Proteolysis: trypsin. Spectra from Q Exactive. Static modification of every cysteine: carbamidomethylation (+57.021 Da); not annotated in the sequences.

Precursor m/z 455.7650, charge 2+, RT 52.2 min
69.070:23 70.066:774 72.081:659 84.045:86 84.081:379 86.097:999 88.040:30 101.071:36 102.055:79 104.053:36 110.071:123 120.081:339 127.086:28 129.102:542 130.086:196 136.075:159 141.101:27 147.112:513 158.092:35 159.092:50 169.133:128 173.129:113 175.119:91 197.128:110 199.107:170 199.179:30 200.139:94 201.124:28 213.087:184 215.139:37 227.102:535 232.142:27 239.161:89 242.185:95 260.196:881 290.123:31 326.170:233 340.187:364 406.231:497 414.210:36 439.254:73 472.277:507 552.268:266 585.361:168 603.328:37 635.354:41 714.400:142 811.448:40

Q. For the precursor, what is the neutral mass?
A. First m/z − 1.00728, then × 2: 909.515 Da.

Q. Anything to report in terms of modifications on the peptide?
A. No, none to report.

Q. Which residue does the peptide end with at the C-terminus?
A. It is lysine (K).

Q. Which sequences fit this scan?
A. VPEIPDIK
Posterior probability: 99%

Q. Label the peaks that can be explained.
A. 147.112 [y1 +K] | 260.196 [y2 +I] | 472.277 [y4 +PD] | 585.361 [y5 +I] | 714.400 [y6 +E] | 811.448 [y7 +P] | 406.231 [y7^2+] | 197.128 [b2 +VP] | 326.170 [b3 +E] | 439.254 [b4 +I] | 129.102 [y1-18] | 130.086 [y1-17] | 242.185 [y2-18] | 169.133 [a2] | 199.107 [internal PE-28] | 213.087 [internal PD] | 227.102 [internal PE] | 340.187 [internal PEI] | 552.268 [internal PEIPD] | 70.066 [immonium P] | 72.081 [immonium V] | 84.045 [immonium E-18] | 84.081 [immonium K-17] | 86.097 [immonium L/I] | 88.040 [immonium D] | 102.055 [immonium E]

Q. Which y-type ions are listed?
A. y1, y2, y4, y5, y6 and y7.

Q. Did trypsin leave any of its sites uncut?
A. No, none.

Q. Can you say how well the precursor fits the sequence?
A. The theoretical m/z is 455.7658, which gives an error of -1.8 ppm.